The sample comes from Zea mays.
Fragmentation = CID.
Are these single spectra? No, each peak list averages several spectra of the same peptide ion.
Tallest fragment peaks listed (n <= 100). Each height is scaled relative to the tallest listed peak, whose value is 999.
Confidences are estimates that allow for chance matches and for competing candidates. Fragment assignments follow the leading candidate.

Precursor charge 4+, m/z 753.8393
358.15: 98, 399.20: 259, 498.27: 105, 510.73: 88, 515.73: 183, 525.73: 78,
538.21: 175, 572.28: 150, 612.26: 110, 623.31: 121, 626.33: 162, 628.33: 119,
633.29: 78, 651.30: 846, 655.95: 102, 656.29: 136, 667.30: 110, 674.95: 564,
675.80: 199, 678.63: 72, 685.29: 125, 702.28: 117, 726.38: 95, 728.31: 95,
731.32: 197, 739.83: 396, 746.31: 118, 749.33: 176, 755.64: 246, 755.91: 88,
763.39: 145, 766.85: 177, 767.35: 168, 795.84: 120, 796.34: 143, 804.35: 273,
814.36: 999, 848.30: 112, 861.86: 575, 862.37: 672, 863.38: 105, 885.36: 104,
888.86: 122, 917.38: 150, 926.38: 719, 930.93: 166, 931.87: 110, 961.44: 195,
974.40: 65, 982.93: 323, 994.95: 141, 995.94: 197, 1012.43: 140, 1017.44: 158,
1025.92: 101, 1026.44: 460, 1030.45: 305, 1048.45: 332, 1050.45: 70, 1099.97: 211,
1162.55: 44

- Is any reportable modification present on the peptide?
  No modifications to list.

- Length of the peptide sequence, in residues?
  The peptide has 25 residues.

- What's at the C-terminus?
  Arginine, written R.

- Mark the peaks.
  399.20 y3 +HSR
498.27 y4 +V
626.33 y5 +Q
763.39 y6 +H
675.80 y11^2
739.83 y12^2 +Q
804.35 y13^2 +E
861.86 y14^2 +D
926.38 y15^2 +E
982.93 y16^2 +L
1026.44 y17^2 +S
1099.97 y18^2 +F
538.21 b5
651.30 b6 +I
814.36 b7 +Y
961.44 b8 +F
1048.45 b9 +S
796.34 b20^3
667.30 y11-NH3^2
731.32 y12-NH3^2
795.84 y13-NH3^2
917.38 y15-H2O^2
974.40 y16-NH3^2
1017.44 y17-H2O^2
633.29 b6-H2O
1030.45 b9-H2O
515.73 b9-H2O^2
572.28 b10-H2O^2
623.31 a6
749.33 prec-H2O^4
358.15 internal LED
862.37 y14^2 isotope

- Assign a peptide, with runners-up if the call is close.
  {"LHGDDIYFSLEDEQEDNTQHQVHSR": "secure"}

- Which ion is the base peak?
  For m/z 814.36, the assignment is b7: the first 7 residues (LHGDDIY), charge 1+.

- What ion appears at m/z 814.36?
  The annotation at m/z 814.36 is b7, which stands for the first 7 residues (LHGDDIY), charge 1+.